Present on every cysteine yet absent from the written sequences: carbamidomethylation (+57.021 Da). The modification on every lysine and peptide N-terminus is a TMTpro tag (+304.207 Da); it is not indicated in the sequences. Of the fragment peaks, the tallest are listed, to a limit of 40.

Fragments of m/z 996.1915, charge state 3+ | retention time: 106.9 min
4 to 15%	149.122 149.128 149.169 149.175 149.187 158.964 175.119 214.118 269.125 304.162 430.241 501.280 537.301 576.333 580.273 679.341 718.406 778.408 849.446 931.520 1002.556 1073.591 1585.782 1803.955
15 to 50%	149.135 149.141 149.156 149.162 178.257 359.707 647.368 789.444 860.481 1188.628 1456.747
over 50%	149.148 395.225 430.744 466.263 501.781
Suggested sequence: EAAAAAAAAAVASAEPGNPLEAVVFEER (high, 99%)
Modifications: only the fixed ones | Intensity explained: 31% | Measured neutral mass: 2985.553 Da
Matched peaks: 1456.75 (y13), 789.44 (b6), 1188.63 (y10), 647.37 (b4), 860.48 (b7), 679.34 (y5), 718.41 (b5), 1002.56 (b9), 1073.59 (b10), 931.52 (b8), 580.27 (y4), 849.45 (y7), 304.16 (y2), 778.41 (y6), 576.33 (b3), 1585.78 (y14), 214.12 (internal AAA), 269.13 (internal PGN), 175.12 (y1)

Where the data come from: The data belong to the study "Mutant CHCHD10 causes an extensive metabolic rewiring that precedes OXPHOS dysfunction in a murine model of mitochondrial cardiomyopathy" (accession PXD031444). Sample from Mus musculus. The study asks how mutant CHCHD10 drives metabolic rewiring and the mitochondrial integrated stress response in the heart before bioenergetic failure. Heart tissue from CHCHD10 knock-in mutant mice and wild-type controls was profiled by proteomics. The digest was prepared with trypsin. The instrument was Orbitrap Fusion Lumos, and the fragmentation method was HCD.